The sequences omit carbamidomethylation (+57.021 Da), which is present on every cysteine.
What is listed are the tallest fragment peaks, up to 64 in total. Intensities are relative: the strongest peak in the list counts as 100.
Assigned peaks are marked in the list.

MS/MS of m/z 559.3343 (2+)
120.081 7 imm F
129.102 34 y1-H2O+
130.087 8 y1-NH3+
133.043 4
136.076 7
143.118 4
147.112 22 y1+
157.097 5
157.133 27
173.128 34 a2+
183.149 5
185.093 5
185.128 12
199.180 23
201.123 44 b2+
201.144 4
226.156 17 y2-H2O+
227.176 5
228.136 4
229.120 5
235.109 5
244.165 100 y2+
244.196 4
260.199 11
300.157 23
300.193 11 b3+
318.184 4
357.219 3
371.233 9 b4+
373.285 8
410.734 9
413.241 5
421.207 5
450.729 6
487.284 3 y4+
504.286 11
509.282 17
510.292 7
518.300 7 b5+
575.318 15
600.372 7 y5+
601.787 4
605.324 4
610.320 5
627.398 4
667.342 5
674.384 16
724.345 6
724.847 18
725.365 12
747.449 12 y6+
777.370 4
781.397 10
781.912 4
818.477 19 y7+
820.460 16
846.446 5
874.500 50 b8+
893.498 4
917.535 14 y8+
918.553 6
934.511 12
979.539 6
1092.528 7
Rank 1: SLVAFLKDPK (confidence 99%)
PTMs: none
Theoretical neutral mass: 1116.6543 Da
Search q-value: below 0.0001
Observed mass: 1116.654 Da

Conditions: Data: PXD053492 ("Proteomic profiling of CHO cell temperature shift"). Sample from Cricetulus griseus. The sample: strain: CHO-K1 (monoclonal antibody producing); material: cells; medium: SFM-II; treatment: temperature shift to 31 °C. The digest was prepared with trypsin. Spectra from Orbitrap Eclipse, fragmentation method HCD.